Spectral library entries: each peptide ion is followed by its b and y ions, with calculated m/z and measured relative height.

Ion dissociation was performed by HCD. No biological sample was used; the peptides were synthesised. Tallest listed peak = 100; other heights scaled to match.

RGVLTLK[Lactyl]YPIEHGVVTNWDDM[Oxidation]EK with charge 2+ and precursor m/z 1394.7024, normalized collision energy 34
147.113; 78 = y1
214.130; 25 = b2
276.155; 57 = y2
423.191; 98 = y3
538.218; 100 = y4
653.245; 60 = y5
839.324; 44 = y6
1054.415; 77 = y8
1153.483; 44 = y9

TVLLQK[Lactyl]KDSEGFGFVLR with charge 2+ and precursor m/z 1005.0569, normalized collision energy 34
175.119; 91 = y1
201.123; 21 = b2
288.203; 14 = y2
314.207; 35 = b3
427.292; 17 = b4
738.430; 100 = y6
795.451; 18 = y7

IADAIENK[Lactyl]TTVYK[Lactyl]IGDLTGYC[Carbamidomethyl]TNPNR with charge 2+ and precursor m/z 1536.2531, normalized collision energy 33
175.119; 6 = y1
185.128; 7 = b2
300.155; 15 = b3
371.193; 100 = b4
484.277; 25 = b5
1228.642; 31 = b11
1591.821; 18 = b13
1704.905; 26 = b14

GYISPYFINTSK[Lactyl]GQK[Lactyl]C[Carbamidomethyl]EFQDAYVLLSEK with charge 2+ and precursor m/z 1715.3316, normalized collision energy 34
147.113; 28 = y1
363.187; 77 = y3
421.208; 29 = b4
476.271; 63 = y4
589.356; 100 = y5
688.424; 41 = y6
828.393; 23 = b7
851.487; 25 = y7
922.524; 42 = y8
1037.551; 37 = y9

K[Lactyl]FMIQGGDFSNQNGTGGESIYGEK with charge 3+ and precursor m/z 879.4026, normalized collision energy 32
147.113; 30 = y1
276.155; 10 = y2
333.177; 43 = y3
348.192; 64 = b2
360.691; 1 = b5^2
413.203; 1 = y7^2
479.232; 100 = b3
496.240; 62 = y4
520.748; 2 = y10^2
548.760; 1 = b9^2
592.316; 23 = b4
606.281; 3 = y12^2
609.324; 16 = y5
649.298; 1 = b11^2
696.356; 27 = y6
713.327; 5 = b12^2
720.375; 12 = b5
770.348; 1 = b13^2
777.396; 5 = b6
798.859; 1 = b14^2
825.399; 4 = y7
877.894; 1 = b16^2
882.420; 25 = y8
939.442; 54 = y9
949.445; 15 = b8
970.926; 1 = b18^2
1014.442; 1 = b19^2
1022.946; 4 = y20^2
1040.490; 14 = y10
1070.984; 1 = b20^2
1079.488; 10 = y21^2
1096.513; 7 = b9
1097.511; 35 = y11
1181.026; 1 = b22^2
1183.545; 2 = b10
1211.554; 17 = y12
1297.588; 1 = b11
1339.612; 3 = y13
1425.647; 1 = b12
1453.655; 1 = y14

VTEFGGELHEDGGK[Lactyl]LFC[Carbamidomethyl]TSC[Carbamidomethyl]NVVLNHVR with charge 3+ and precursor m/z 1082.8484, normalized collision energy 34
175.119; 65 = y1
201.123; 36 = b2
274.187; 22 = y2
330.166; 22 = b3
411.246; 44 = y3
525.289; 68 = y4
638.373; 100 = y5
737.442; 90 = y6
821.391; 30 = b15^2
836.510; 44 = y7
950.553; 37 = y8
1214.532; 23 = b11
1528.691; 38 = b14

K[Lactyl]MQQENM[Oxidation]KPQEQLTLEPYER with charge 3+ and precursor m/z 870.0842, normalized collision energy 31
175.119; 53 = y1
332.164; 74 = b2
454.230; 7 = y7^2
460.222; 49 = b3
467.225; 8 = y3
564.278; 100 = y4
588.281; 21 = b4
666.308; 12 = b10^2
693.320; 55 = y5
717.324; 13 = b5
730.829; 3 = b11^2
751.878; 24 = y12^2
794.858; 4 = b12^2
806.404; 43 = y6
815.925; 22 = y13^2
831.367; 4 = b6
851.400; 8 = b13^2
889.443; 6 = y14^2
901.924; 1 = b14^2
907.452; 86 = y7
946.465; 18 = y15^2
958.466; 2 = b15^2
978.402; 12 = b7
1010.986; 28 = y16^2
1020.536; 68 = y8
1075.015; 14 = y17^2
1106.497; 4 = b8
1139.044; 13 = y18^2
1148.595; 22 = y9
1204.565; 10 = y19^2
1277.637; 20 = y10
1405.696; 5 = y11
1502.749; 53 = y12
1588.709; 1 = b12
1630.844; 5 = y13
1891.922; 1 = y15

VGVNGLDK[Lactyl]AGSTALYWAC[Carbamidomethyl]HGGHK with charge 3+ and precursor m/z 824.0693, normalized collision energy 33
147.113; 39 = y1
157.097; 100 = b2
256.166; 40 = b3
284.172; 18 = y2
341.193; 23 = y3
370.208; 34 = b4
383.674; 11 = y7^2
398.215; 85 = y4
427.230; 18 = b5
492.261; 11 = b10^2
535.274; 95 = y5
540.314; 17 = b6
655.341; 18 = b7
772.857; 11 = y14^2
855.457; 15 = b8
926.494; 10 = b9
983.516; 22 = b10
1051.000; 26 = y19^2
1094.018; 41 = b21^2
1242.632; 12 = b13
1355.717; 12 = b14
1544.706; 28 = y14

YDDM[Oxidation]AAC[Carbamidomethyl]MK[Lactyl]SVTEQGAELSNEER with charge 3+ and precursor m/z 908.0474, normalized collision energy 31
175.119; 49 = y1
279.098; 6 = b2
304.162; 27 = y2
394.124; 16 = b3
433.204; 9 = y3
474.225; 3 = y8^2
541.160; 10 = b4
547.247; 34 = y4
566.765; 8 = y10^2
587.714; 1 = b9^2
612.197; 10 = b5
631.286; 4 = y11^2
634.279; 73 = y5
681.810; 2 = y12^2
683.234; 26 = b6
731.344; 3 = y13^2
747.363; 53 = y6
774.860; 1 = y14^2
874.919; 1 = y15^2
876.406; 54 = y7
888.350; 1 = b15^2
940.439; 1 = y16^2
947.443; 32 = y8
1004.464; 100 = y9
1132.523; 39 = y10
1261.566; 18 = y11
1362.613; 28 = y12
1461.682; 3 = y13
1548.714; 12 = y14
1879.870; 1 = y16

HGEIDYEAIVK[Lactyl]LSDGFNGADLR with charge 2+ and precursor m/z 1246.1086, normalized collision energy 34
175.119; 99 = y1
195.088; 28 = b2
288.203; 100 = y2
324.130; 28 = b3
437.214; 14 = b4
531.289; 18 = y5
552.241; 18 = b5
645.331; 58 = y6
792.400; 94 = y7
821.902; 14 = b14^2
849.421; 55 = y8
915.384; 31 = b8
1028.468; 21 = b9
1051.480; 35 = y10
1102.511; 11 = b20^2
1164.564; 21 = y11
1364.680; 24 = y12
1463.749; 31 = y13

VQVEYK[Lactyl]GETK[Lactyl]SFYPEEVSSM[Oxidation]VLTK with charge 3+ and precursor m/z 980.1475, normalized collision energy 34
147.113; 42 = y1
228.134; 100 = b2
248.160; 28 = y2
327.203; 31 = b3
361.245; 35 = y3
456.245; 22 = b4
460.313; 18 = y4
819.425; 61 = b6
1005.489; 34 = b8
1106.536; 26 = b9
1393.685; 18 = b11